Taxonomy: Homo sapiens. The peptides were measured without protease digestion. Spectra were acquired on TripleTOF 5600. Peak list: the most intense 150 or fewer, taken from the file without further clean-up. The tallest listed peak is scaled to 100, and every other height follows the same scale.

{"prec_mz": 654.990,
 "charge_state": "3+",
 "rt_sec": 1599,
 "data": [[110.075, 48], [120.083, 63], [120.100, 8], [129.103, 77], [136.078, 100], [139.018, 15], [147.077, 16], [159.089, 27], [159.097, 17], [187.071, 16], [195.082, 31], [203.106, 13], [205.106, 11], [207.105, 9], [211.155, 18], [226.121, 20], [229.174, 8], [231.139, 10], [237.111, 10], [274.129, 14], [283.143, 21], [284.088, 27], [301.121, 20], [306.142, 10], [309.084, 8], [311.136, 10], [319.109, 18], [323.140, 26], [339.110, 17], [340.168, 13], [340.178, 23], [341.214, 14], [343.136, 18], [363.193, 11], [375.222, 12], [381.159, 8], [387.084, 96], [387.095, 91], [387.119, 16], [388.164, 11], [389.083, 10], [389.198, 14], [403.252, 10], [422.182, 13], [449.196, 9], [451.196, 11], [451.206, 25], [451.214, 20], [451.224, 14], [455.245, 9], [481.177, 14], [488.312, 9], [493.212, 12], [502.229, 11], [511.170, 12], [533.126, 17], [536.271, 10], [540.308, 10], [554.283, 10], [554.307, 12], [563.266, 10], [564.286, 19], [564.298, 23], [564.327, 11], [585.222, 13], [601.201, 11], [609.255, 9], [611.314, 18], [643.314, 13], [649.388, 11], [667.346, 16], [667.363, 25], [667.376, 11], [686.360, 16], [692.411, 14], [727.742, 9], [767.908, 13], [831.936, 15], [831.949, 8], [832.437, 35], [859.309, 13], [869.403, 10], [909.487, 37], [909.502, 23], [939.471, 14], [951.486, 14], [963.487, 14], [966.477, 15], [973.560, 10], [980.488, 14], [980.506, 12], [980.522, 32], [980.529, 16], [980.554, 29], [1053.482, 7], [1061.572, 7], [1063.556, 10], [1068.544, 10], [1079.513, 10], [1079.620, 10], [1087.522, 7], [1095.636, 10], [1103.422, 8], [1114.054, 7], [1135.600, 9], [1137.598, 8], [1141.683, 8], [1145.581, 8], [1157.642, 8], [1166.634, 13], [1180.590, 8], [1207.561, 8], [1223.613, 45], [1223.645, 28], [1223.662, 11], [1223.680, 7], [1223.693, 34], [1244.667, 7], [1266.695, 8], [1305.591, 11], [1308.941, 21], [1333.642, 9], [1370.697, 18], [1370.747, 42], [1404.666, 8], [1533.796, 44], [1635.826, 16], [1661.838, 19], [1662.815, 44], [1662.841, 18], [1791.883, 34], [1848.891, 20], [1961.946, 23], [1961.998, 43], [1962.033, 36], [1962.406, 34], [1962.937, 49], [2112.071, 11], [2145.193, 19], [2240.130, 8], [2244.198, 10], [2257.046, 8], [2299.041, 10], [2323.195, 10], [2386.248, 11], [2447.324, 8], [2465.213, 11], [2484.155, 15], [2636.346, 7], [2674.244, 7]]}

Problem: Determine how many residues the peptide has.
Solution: Length: 17 residues.

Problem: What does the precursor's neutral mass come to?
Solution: The value is 1961.948 Da, the product of (m/z − 1.00728) and 3.

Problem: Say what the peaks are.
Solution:
136.078  imm Y
120.083  imm F
1962.937  p
1533.796  y13
1662.815  y14
909.487  y7
1791.883  y15
1223.645  y11
284.088  b3-NH3
667.363  y5
1848.891  y16
1370.697  y12
980.529  y8
147.077  y1
963.487  y8-NH3
1166.634  y10
540.308  y9++
554.283  y4
536.271  y4-H2O
455.245  y7++
381.159  y3-NH3
1061.572  y9-H2O

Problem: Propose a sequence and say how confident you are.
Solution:
* NGEEYFGSVAEIIRNHQ (very strong)

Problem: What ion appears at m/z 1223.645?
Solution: That's y11 at m/z 1223.645, in other words the last 11 residues (GSVAEIIRNHQ), charge 1+.